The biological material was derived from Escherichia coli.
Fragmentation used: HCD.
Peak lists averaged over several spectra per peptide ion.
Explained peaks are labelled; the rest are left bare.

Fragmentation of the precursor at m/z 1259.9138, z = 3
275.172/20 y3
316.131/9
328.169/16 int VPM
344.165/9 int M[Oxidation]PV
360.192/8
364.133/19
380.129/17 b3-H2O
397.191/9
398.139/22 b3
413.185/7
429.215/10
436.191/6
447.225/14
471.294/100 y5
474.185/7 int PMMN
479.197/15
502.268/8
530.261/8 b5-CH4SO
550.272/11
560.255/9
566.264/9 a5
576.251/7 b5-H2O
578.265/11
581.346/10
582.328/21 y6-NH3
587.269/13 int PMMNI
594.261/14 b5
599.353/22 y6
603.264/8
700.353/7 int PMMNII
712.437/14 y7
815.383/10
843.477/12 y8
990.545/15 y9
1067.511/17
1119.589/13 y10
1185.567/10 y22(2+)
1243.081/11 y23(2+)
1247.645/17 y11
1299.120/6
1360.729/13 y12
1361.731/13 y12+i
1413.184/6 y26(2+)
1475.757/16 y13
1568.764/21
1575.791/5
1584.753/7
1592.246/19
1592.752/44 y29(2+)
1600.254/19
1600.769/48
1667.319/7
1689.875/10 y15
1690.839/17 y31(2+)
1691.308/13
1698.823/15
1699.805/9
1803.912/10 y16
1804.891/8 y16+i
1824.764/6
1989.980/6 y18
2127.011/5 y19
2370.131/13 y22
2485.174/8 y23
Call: YSM[Oxidation]PVPMMNIIN[Deamidated]GGEHADNN[Deamidated]VDIQEFMIQPVGAK, probability 60% or YSM[Oxidation]PVPMMNIIN[Deamidated]GGEHADN[Deamidated]NVDIQEFMIQPVGAK, probability 30% or YSM[Oxidation]PVPMMN[Deamidated]IINGGEHADNN[Deamidated]VDIQEFMIQPVGAK, probability 5%
Protein match: Enolase (eno, P0A6P9)
Organism: Escherichia coli